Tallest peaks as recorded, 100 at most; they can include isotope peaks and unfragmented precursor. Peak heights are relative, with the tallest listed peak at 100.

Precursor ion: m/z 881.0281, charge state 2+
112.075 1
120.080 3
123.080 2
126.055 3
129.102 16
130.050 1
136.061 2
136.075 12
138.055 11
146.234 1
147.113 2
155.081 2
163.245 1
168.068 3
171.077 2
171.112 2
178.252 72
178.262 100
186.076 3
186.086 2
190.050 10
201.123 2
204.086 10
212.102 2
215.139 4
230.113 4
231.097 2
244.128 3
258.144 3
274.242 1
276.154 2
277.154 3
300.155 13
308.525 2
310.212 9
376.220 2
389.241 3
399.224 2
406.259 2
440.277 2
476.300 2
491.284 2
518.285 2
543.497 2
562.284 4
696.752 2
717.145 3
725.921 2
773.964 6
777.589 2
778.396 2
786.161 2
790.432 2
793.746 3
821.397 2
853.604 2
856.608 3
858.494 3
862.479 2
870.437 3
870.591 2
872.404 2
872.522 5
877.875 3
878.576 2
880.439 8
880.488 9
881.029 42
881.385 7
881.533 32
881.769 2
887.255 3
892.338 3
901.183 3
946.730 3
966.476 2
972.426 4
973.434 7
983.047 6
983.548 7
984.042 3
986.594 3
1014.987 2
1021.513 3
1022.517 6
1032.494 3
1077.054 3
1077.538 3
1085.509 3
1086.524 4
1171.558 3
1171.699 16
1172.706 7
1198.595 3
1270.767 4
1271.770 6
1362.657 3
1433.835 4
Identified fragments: y1+ +K at 147.113, y2+ +E at 276.154, y3+ +I at 389.241, y4+ +E at 518.285, y7+ +QLV at 858.494, y8+ +K at 986.594, y10+ +GK at 1171.699, y11+ +V at 1270.767, y12+ +Y at 1433.835, y13++ +L at 773.964, b2+ +LT at 215.139, b4+ +LY at 491.284, y1-H2O+ at 129.102, y2-H2O+ at 258.144, b3-H2O+ at 310.212, prec-NH3++ at 872.522, prec++ at 881.029, imm Y at 136.075, prec++ M+1 at 881.533, y10+ M+1 at 1172.706
Best candidate: LTLYVGKKQLVEIEK [0.99]
Mods: none
Monoisotopic mass: 1760.0448 Da
Precursor error: -1.8 ppm
Matched intensity: 29%
Backbone bonds with an ion: 10 of 14
Observed mass: 1760.042 Da

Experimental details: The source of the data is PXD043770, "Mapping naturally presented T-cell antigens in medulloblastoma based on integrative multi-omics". Taxon: Homo sapiens. Sample conditions: material: brain tumor tissue; clinical group: medulloblastoma; extract: HLA class II immunoprecipitation (Tü39 and L243). No protease digestion was performed before the peptides were measured. MS instrument: Orbitrap Fusion Lumos | fragmentation: HCD.